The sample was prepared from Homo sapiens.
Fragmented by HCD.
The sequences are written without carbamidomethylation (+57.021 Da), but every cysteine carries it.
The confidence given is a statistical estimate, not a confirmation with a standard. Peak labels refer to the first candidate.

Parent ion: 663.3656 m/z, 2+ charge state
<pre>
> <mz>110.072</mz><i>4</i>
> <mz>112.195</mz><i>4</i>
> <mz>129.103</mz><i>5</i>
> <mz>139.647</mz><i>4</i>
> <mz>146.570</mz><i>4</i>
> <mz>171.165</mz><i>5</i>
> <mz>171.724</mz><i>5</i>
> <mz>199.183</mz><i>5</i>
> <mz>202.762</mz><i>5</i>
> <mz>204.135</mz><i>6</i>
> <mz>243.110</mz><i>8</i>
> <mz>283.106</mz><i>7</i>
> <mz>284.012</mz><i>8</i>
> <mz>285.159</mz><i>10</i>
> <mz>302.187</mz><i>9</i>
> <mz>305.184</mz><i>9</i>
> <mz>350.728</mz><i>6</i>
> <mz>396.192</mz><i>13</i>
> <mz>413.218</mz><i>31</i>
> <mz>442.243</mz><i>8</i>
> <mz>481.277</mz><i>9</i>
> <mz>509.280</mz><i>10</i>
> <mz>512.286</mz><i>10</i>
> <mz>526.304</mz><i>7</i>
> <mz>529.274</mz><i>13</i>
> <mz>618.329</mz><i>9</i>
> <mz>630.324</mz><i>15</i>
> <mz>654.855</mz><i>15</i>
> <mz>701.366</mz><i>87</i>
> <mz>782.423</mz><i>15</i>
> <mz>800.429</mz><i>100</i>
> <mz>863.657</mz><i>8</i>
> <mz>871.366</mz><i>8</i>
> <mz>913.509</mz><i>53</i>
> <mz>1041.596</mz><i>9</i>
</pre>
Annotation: 204.135 = y2, 305.184 = y3, 442.243 = y4, 529.274 = y5, 630.324 = y6, 701.366 = y7, 800.429 = y8, 913.509 = y9, 285.159 = b3, 413.218 = b4, 526.304 = b5, 129.103 = y1-H2O, 782.423 = y8-H2O, 512.286 = y10-H2O 2+, 396.192 = b4-NH3, 509.280 = b5-NH3, 654.855 = p-NH3 2+, 243.110 = internal NQ, 110.072 = Imm-H
Candidate: IGNQLVATSHTGK
How sure: 99%
Modified residues: none | Elemental formula: C56H96N18O19 | Monoisotopic mass: 1324.7099 Da | Bond coverage: 9 of 12 | Protein: BTB/POZ domain-containing protein KCTD3 (KCTD3, Q9Y597)